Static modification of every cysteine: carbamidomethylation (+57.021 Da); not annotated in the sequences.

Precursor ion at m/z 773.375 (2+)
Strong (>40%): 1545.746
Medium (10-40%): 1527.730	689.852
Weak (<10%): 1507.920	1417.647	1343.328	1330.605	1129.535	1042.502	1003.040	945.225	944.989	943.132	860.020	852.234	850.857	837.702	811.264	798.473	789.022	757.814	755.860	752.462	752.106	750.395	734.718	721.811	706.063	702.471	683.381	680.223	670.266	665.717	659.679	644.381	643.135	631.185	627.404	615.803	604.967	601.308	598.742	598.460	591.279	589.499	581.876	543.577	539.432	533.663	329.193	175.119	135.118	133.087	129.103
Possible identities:
1. KSSNSSK[Biotin]GNTPGR (prob. 40%)
Neutral mass: 1544.735 Da
What each peak is: p+ = 1545.746, y3+ = 329.193, b6+ = 591.279, y6+ = 601.308, y8+ = 1042.502, y12+ = 1417.647, y9+ = 1129.535, y11+ = 1330.605, y1+ = 175.119

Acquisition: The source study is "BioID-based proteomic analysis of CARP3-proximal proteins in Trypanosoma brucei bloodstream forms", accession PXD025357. Taxonomy: Trypanosoma brucei. Sample conditions: material: cells; time: bloodstream form. enzyme=trypsin. Acquisition instrument: Q Exactive. Multiply charged fragments may be listed at their singly charged m/z, since the data were charge-deconvoluted.